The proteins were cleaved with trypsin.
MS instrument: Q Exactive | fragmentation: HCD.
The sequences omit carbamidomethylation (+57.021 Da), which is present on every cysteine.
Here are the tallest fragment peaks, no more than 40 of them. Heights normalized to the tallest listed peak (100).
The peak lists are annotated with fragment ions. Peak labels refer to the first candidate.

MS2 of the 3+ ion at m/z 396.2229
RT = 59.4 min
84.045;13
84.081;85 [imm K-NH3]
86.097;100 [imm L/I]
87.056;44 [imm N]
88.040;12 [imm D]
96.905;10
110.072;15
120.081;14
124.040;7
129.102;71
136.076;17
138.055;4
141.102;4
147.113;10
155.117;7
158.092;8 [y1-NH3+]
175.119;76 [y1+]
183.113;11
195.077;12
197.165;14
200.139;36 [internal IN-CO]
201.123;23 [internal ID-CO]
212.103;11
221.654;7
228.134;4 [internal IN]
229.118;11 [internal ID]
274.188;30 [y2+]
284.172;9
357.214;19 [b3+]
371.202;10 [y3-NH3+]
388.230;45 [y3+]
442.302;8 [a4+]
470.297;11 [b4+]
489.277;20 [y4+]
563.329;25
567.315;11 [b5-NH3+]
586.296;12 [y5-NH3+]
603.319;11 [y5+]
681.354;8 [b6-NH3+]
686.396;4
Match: KIDINNTNVR
Assignment confidence: 85%
Other contenders: KIDLNNTNVR 15%
Mass alone cannot separate the I and L versions.
Elemental formula: C49H87N17O17; Theoretical neutral mass: 1185.6466 Da; Precursor mass error: +0.2 ppm; Backbone bonds with an ion: 7 of 9; Stretches of unproven order: K1-D3